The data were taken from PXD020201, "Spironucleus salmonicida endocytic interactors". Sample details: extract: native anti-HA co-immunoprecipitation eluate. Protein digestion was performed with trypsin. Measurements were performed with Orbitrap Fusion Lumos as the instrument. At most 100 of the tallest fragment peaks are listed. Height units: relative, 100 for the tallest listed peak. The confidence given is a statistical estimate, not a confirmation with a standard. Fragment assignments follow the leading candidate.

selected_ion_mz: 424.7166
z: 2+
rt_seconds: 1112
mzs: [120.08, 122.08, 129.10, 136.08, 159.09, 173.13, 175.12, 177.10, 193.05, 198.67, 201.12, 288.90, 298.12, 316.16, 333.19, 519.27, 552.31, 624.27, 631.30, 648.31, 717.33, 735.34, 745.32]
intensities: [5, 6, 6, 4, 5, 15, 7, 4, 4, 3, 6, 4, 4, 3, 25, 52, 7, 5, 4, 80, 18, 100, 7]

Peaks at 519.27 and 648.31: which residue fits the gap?
It works out to 129.04, which fits glutamate (E) (residue mass 129.04).

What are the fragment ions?
175.12: y1 | 333.19: y3 | 519.27: y4 | 648.31: y5 | 735.34: y6 | 201.12: b2 | 316.16: y3-NH3 | 717.33: y6-H2O | 173.13: a2 | 159.09: Imm-W

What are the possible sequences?
1. LSEWSAR	very high

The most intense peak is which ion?
mz=735.34; ion=y6; description=the last 6 residues (SEWSAR), charge 1+

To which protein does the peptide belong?
PCI domain-containing protein (SS50377_16940, V6LHV3), residues 288 to 294.